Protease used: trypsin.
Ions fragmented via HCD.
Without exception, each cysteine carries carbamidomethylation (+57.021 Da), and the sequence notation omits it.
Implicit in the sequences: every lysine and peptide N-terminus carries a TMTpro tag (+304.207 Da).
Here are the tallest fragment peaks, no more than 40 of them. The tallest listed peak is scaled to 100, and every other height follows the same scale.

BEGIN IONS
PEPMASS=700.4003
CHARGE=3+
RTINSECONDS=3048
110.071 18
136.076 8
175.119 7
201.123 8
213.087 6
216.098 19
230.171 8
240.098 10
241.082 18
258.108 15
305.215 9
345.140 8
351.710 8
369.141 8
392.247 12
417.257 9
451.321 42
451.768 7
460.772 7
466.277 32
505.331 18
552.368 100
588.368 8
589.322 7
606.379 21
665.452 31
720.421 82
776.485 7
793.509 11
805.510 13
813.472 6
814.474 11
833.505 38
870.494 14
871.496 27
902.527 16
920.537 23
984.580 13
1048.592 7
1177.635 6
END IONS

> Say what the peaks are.
y2 at 552.368 | b4 at 720.421 | y1 at 451.321 | b5 at 833.505 | y3 at 665.452 | b6 at 920.537 | b3 at 606.379 | internal-TN at 216.098 | b2 at 505.331 | b6-H2O at 902.527 | internal-QE at 258.108 | a5 at 805.510 | b1 at 392.247 | y4 at 793.509 | internal-QE-H2O at 240.098 | whole tag at 305.215 | internal-LS at 201.123 | internal-SQE at 345.140 | b3-H2O at 588.368 | b7 at 1048.592 | y4-NH3 at 776.485 | b8 at 1177.635

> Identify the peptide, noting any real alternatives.
#1 SLTNLSQEEQITK - firm

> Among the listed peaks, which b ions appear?
b1, b2, b3, b4, b5, b6, b7 and b8.